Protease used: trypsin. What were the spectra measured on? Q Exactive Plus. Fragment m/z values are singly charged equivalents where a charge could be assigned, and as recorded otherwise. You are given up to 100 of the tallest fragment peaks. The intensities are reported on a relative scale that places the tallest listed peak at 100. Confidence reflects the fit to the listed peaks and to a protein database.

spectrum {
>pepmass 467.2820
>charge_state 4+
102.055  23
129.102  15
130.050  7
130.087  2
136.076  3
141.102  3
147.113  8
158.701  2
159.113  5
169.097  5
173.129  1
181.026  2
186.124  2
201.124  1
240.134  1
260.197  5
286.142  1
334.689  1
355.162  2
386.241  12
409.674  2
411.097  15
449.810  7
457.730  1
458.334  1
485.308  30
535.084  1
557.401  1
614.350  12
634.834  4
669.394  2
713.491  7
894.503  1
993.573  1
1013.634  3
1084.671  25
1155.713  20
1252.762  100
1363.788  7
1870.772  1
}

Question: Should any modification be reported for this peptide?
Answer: The answer is no.

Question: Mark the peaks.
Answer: 147.113 (y1), 260.197 (y2), 458.334 (y4), 557.401 (y5), 713.491 (y7), 449.810 (y9^2+), 1013.634 (y10), 1084.671 (y11), 1155.713 (y12), 1252.762 (y13), 386.241 (b4), 485.308 (b5), 614.350 (b6), 129.102 (y1-H2O), 130.087 (y1-NH3), 1363.788 (y14-H2O), 141.102 (int(PA-CO)), 169.097 (int(PA)), 173.129 (int(TV-CO)), 186.124 (int(GK)), 201.124 (int(TV)), 240.134 (int(PAA)), 286.142 (int(GVE)), 355.162 (int(PAAD)), 102.055 (imm. E)

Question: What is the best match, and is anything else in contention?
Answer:
1) KTVGVEPAADGKGVVVVIK	0.99

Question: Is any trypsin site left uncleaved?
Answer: Uncut after K1 and K12; total 2.

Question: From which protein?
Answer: Large ribosomal subunit protein eL28 (RPL28, P46779), residues 47 to 65.

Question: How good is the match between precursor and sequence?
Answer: The theoretical m/z is 467.2819, which gives an error of +0.2 ppm.